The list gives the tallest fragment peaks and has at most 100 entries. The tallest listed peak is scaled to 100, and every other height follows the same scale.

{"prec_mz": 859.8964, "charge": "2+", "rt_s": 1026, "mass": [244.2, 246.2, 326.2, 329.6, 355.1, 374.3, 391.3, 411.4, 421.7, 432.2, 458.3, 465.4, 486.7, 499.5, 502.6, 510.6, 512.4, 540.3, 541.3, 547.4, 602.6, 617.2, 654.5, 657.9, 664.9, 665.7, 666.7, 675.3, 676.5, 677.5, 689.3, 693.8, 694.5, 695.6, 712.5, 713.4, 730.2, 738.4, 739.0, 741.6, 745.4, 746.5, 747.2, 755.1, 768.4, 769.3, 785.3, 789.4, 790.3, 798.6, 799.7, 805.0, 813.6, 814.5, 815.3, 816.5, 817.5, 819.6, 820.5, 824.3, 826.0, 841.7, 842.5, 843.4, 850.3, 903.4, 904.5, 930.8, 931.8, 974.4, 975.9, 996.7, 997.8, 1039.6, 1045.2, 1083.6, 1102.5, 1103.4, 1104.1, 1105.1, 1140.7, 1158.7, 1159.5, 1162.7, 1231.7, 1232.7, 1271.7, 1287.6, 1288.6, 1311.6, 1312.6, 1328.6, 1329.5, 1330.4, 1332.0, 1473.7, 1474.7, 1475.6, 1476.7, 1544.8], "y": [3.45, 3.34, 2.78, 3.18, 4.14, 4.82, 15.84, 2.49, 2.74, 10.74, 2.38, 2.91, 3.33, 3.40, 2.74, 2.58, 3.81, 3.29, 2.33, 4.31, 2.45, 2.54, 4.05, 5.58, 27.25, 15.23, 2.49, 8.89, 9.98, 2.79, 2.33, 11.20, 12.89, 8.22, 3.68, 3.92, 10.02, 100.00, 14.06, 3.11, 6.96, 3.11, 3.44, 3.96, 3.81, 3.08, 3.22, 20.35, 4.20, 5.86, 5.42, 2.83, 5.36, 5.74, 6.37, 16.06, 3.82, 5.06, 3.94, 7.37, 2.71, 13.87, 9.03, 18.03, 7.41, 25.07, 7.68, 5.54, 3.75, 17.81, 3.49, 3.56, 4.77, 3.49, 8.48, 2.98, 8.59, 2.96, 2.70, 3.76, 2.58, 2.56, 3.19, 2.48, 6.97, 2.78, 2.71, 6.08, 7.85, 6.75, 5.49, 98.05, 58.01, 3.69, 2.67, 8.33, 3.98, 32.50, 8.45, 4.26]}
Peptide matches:
- [+57.0215]-SVFPEQANNNEWAR - 0.70
- another sequence or form - 0.30
Assigned peaks:
246.2 y2
432.2 y3
675.3 y5
789.4 y6
903.4 y7
974.4 y8
1102.5 y9
1328.6 y11
664.9 y11++
1475.6 y12
738.4 y12++
244.2 b2
391.3 b3
745.4 b6
816.5 b7
1158.7 b10
1287.6 b11
1473.7 b12
1544.8 b13
1311.6 y11-NH3
746.5 b6 M+1
790.3 y6 M+1
817.5 b7 M+1
904.5 y7 M+1
1103.4 y9 M+1
1312.6 y11-NH3 M+1
1329.5 y11 M+1
1474.7 b12 M+1
1476.7 y12 M+1

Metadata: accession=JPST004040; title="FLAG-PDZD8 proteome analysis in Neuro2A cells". The sample analysed here came from Mus musculus. Experimental condition: strain: Neuro2A; material: cells; extract: anti-FLAG immunoprecipitate, SDS-PAGE gel. The protein sample was treated with trypsin for digestion. The peptide ions were fragmented by CID; the mass spectrometer was LTQ Orbitrap. Fragment masses are of low resolution, good to about 0.5 m/z.